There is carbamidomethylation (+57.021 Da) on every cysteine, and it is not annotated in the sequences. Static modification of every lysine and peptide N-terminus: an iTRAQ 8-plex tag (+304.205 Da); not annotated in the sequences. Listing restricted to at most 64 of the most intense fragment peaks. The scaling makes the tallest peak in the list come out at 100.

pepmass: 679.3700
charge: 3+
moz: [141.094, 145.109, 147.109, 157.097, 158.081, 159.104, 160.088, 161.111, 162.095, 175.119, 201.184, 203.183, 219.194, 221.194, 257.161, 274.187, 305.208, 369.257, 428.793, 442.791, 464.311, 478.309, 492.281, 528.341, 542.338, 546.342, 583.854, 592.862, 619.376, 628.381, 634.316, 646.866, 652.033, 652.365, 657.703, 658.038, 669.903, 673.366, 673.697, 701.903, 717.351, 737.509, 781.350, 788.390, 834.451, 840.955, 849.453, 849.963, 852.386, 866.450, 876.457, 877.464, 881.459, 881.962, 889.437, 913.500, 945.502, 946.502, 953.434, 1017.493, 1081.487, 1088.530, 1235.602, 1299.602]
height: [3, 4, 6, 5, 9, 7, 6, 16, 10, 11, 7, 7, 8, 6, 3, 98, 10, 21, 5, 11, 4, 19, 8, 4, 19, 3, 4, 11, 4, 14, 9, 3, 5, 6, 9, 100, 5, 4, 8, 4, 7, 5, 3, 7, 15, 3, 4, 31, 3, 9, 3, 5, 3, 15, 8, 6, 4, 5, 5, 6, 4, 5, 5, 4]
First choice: KFAQTAM(+15.99)GTSDVR (confidence 0.99)
Mods: oxidation on M7; Formula: C73[13C]14H146N24[15N]2O27S; Calculated monoisotopic mass: 2035.0982 Da; Mass error: -4.9 ppm; Matched intensity: 63%; Bond coverage: 9 of 12; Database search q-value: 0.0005; Protein: 60S ribosomal protein L31 (PTTT1_LOCUS38101, A0A8J9TTG2); Taxon: Phaeodactylum tricornutum; Neutral mass: 2035.088 Da
Peak labels: 175.119: y1, 274.187: y2, 634.316: y6, 781.350: y7, 852.386: y8, 953.434: y9, 1081.487: y10, 1299.602: y12, 737.509: b1, 369.257: b1^2, 442.791: b2^2, 478.309: b3^2, 542.338: b4^2, 592.862: b5^2, 628.381: b6^2, 701.903: b7^2, 881.962: b11^2, 257.161: y2-NH3, 717.351: y7-CH4SO, 788.390: y8-CH4SO, 889.437: y9-CH4SO, 1017.493: y10-CH4SO, 1088.530: y11-CH4SO, 1235.602: y12-CH4SO, 583.854: b5-H2O^2, 619.376: b6-H2O^2, 658.038: precursor-CH4SO^3, 673.366: precursor-H2O^3, 673.697: precursor-NH3^3

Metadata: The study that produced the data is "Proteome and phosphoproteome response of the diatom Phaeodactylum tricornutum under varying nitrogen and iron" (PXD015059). The biological material was derived from Phaeodactylum tricornutum. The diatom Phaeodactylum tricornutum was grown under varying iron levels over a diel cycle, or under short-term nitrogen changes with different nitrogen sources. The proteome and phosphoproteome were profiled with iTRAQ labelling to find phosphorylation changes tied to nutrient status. Sample details: material: cells. Digested with trypsin. Instrument: LTQ Orbitrap Velos.